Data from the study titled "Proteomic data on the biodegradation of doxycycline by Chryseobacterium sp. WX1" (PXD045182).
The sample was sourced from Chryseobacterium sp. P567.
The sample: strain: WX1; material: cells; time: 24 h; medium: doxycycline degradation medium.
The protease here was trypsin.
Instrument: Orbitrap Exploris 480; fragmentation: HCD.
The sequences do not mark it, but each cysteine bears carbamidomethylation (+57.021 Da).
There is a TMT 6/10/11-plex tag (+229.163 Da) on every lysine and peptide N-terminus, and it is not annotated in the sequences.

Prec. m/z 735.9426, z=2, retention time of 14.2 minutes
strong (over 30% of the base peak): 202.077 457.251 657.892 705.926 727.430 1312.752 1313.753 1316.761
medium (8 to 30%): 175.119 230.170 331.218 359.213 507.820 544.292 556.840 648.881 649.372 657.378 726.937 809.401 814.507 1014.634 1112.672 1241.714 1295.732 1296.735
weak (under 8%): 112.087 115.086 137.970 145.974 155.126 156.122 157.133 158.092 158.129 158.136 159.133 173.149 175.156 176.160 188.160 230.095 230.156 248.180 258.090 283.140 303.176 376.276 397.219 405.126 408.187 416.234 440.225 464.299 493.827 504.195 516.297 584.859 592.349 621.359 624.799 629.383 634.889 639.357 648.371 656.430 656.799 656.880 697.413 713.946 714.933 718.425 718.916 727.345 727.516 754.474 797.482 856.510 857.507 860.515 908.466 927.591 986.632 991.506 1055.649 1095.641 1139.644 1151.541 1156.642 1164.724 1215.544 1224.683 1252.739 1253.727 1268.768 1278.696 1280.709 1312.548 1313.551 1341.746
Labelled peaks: [(175.119, "y1"), (303.176, "y2"), (457.251, "y4"), (814.507, "y5"), (927.591, "y6"), (464.299, "y6(2+)"), (1055.649, "y7"), (1112.672, "y8"), (556.840, "y8(2+)"), (359.213, "b1"), (416.234, "b2"), (544.292, "b3"), (657.378, "b4"), (1014.634, "b5"), (507.820, "b5(2+)"), (584.859, "b7(2+)"), (648.881, "b8(2+)"), (158.092, "y1-17"), (440.225, "y4-17"), (797.482, "y5-17"), (1095.641, "y8-17"), (331.218, "a1"), (516.297, "a3"), (629.383, "a4"), (986.632, "a5"), (726.937, "prec-18(2+)"), (727.430, "prec-17(2+)"), (283.140, "internal-PGQ"), (656.430, "internal-GQIK"), (112.087, "imm. R-17"), (230.170, "tag ion")]
Candidate: EGQIKPGQR
Chance of being right: 99%
Modified residues: only the fixed ones
Calculated mass: 1469.8720 Da
Error: -0.9 ppm
Explained intensity: 46%
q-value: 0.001
Precursor neutral mass: 1469.871 Da